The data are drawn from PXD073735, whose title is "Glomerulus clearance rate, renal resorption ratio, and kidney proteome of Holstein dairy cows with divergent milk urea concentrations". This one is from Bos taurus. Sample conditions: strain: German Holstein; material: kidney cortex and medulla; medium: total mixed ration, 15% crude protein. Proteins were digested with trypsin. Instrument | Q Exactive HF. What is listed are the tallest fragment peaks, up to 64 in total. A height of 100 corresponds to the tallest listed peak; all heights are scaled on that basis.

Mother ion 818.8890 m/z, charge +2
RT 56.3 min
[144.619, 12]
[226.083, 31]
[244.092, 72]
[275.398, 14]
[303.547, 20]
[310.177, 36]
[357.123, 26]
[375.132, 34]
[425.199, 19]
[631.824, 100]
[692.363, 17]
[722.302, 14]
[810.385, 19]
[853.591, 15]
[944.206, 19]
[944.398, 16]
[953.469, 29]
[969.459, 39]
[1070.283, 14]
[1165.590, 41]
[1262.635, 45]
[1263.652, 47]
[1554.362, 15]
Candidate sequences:
* QDMPPVGGYGPIDYK (99%)
Modified residues: none
Elemental formula: C74H109N17O23S
Calculated mass: 1635.7603 Da
Intensity explained: 69%
Observed mass: 1635.763 Da
Ions assigned: b2-H2O (226.083) | b2 (244.092) | y2 (310.177) | b3-H2O (357.123) | b3 (375.132) | y3 (425.199) | y12++ (631.824) | y6 (692.363) | precursor-NH3++ (810.385) | y9 (969.459) | y11 (1165.590) | y12 (1262.635)